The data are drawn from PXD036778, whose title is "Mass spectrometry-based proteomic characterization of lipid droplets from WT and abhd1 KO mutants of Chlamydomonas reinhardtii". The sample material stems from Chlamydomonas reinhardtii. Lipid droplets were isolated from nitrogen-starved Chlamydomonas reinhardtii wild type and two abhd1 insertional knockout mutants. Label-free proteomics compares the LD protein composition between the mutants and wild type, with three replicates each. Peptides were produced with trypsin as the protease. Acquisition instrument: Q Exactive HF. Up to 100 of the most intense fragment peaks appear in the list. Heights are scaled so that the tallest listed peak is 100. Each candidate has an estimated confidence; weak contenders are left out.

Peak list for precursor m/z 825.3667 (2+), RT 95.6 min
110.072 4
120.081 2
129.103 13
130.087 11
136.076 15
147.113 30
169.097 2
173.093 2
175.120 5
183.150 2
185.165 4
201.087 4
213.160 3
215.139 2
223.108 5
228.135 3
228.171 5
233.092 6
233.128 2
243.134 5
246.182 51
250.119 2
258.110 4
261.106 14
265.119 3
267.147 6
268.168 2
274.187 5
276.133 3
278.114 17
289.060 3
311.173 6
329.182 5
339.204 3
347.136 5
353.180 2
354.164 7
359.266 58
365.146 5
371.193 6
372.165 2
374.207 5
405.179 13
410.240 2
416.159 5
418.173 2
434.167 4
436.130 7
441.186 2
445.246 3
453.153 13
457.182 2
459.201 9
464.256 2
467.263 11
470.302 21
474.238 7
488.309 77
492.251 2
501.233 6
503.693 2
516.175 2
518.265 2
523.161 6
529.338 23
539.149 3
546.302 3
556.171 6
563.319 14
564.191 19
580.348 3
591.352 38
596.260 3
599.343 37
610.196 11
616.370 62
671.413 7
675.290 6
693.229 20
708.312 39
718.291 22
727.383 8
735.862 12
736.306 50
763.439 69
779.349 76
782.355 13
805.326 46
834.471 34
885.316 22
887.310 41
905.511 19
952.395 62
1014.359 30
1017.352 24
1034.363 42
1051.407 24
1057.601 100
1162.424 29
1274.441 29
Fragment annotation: 147.113 -> y(1) +K, 246.182 -> y(2) +V, 359.266 -> y(3) +I, 488.309 -> y(4) +E, 616.370 -> y(5) +Q, 763.439 -> y(6) +F, 278.114 -> b(2) +YN, 365.146 -> b(3) +S, 736.306 -> b(6) +SFH, 1034.363 -> b(8) +C[Trioxidation]F, 1162.424 -> b(9) +Q, 129.103 -> y(1)-18, 130.087 -> y(1)-17, 228.171 -> y(2)-18, 470.302 -> y(4)-18, 599.343 -> y(5)-17, 347.136 -> b(3)-18, 434.167 -> b(4)-18, 718.291 -> b(6)-18, 1017.352 -> b(8)-17, 1274.441 -> b(10)-17, 250.119 -> a(2), 708.312 -> a(6), 185.165 -> internal IV-28, 213.160 -> internal IV, 215.139 -> internal EI-28, 243.134 -> internal EI, 258.110 -> internal QE, 276.133 -> internal FQ, 289.060 -> internal HC[Trioxidation], 353.180 -> internal QEI-18, 371.193 -> internal QEI, 372.165 -> internal SFH, 405.179 -> internal FQE, 436.130 -> internal FHC[Trioxidation], 459.201 -> internal SSFH, 518.265 -> internal FQEI, 523.161 -> internal SFHC[Trioxidation], 556.171 -> internal C[Trioxidation]FQE, 564.191 -> internal HC[Trioxidation]FQ, 110.072 -> Imm-H, 120.081 -> Imm-F, 136.076 -> Imm-Y
Candidate sequences: {"YNSSFHC[Trioxidation]FQEIVK": "high"}
PTMs: trioxidation on C7
Calculated mass: 1648.7192 Da
Error: -0.2 ppm
Explained intensity: 52%
Measured neutral mass: 1648.719 Da
Residues the ladder does not order: Y1-N2, S4-H6